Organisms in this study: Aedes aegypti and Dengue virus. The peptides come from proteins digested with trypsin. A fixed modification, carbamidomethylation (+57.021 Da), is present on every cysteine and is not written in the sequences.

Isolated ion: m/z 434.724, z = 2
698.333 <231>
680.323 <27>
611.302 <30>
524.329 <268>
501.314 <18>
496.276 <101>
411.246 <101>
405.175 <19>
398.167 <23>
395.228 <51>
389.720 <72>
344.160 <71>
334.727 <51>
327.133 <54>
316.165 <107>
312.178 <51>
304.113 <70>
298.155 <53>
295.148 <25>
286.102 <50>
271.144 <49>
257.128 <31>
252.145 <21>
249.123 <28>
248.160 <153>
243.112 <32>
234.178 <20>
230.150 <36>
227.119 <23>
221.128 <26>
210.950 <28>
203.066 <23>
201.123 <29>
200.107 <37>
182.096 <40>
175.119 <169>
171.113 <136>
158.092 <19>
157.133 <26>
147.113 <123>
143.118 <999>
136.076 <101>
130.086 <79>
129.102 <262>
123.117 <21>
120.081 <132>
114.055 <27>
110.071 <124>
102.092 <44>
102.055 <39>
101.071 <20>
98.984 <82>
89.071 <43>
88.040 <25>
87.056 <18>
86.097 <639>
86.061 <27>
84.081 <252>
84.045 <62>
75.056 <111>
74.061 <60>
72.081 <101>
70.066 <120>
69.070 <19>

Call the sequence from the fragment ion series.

Converting the precursor at m/z 434.724 (2+) to neutral mass gives 867.433 Da.

y series | from C-terminus | start H2O + H+ (19.018):
y1 147.113: +128.095 = K
y2 248.160: +101.047 = T
y3 395.228: +147.068 = F
y4 496.276: +101.048 = T
y5 611.302: +115.026 = D
y6 698.333: +87.031 = S
Remaining mass between the last y ion and MH+: 170.11 = possibly A + V, or G + L/I (order not shown)

So far the sequence reads <170.11>SDTFTK, with masses in place of the unread parts.

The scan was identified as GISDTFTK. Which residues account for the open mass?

- GI: calculated 170.106, observed 170.11
Peptide mass: 867.434 Da (calculated).

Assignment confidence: high, 99%
Peak identities:
- a2, 143.118
- immonium L/I, 86.097
- y1-H2O, 129.102
- immonium K-NH3, 84.081
- y6, 698.333
- y2, 248.160
- b2, 171.113
- immonium F, 120.081
- y1, 147.113
- y4, 496.276
- y1-NH3, 130.086
- internal SDT, 304.113
- immonium T, 74.061
- y3, 395.228
- internal SDT-H2O, 286.102
- a3, 230.150
- y5, 611.302
- internal IS, 201.123
- internal TF, 249.123
- y6-H2O, 680.323
- internal TF-CO, 221.128
- immonium D, 88.040
- internal SD, 203.066